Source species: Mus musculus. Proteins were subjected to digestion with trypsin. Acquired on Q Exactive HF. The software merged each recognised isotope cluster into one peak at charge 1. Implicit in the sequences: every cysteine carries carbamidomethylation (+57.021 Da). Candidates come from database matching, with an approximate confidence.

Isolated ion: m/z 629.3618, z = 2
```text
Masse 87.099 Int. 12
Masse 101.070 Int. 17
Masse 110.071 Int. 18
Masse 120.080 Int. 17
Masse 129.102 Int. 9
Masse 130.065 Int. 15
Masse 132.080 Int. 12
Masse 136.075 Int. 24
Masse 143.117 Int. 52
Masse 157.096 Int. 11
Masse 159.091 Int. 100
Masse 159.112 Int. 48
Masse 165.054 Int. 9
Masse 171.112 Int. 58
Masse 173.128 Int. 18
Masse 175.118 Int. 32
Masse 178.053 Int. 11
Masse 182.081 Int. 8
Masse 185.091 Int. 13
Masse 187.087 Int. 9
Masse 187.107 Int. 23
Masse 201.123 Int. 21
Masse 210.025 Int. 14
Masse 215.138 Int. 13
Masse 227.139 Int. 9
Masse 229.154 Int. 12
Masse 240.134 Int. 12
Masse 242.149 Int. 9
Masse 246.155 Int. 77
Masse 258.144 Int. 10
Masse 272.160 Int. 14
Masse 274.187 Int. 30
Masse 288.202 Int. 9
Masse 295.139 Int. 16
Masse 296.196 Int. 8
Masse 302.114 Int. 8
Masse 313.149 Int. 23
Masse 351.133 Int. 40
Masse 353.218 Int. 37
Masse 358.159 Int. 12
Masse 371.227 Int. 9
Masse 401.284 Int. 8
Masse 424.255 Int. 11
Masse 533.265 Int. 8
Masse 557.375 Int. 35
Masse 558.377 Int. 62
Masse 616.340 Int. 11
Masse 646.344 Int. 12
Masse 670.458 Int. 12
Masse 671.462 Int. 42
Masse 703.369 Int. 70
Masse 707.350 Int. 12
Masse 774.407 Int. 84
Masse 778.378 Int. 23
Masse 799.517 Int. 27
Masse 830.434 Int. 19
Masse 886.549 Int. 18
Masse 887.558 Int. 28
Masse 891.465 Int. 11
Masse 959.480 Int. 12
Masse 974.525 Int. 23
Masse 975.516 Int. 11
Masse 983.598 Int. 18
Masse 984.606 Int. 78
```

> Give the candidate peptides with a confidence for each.
1. IGISIAGLTADAR 99%

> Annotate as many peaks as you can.
175.118 is y1, 246.155 is y2, 533.265 is y5, 646.344 is y6, 703.369 is y7, 774.407 is y8, 974.525 is y10, 171.112 is b2, 371.227 is b4, 353.218 is b4-18, 143.117 is a2, 240.134 is internal GIS-18, 242.149 is internal IAG, 258.144 is internal GIS, 272.160 is internal SIA